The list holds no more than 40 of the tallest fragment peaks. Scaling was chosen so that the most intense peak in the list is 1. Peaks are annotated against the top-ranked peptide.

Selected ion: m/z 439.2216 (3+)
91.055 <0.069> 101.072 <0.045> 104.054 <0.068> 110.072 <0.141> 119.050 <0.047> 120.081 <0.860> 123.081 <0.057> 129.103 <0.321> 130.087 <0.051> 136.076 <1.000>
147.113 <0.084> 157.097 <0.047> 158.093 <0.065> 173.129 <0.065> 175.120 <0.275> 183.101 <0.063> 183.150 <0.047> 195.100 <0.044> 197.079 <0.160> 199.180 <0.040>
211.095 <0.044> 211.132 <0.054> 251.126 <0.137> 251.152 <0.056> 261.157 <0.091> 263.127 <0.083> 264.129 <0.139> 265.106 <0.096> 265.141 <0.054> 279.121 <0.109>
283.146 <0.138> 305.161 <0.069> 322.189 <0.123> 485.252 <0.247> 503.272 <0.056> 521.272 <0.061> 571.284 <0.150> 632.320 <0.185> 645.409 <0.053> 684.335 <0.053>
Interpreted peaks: 175.120: y1 +R, 322.189: y2 +F, 485.252: y3 +Y, 632.320: y4 +F, 521.272: b5, 684.335: b6 +Y, 158.093: y1-NH3, 305.161: y2-NH3, 120.081: immonium F, 136.076: immonium Y
Proposed peptide: KGTYAYFYFR, probability 0.99
PTMs: none
Share of listed intensity explained: 53%
Bond coverage: 5 of 9
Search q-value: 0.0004
Protein match: Small ribosomal subunit protein bS6 (rpsF, A0A0K2G8Z5)
Organism: Nitrospira moscoviensis
Order not shown by the fragments: K1-A5

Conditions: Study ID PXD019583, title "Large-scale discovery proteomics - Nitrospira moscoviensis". The biological material was derived from Nitrospira moscoviensis. The sample: strain: M-1; genome: NZ_CP011801.1; material: cells; medium: NOB mineral salts medium with nitrite; setting: membrane bioreactor, steady state; extract: membrane protein fraction (DDM solubilised). Protein cleavage by trypsin. The mass spectrometer was Q Exactive.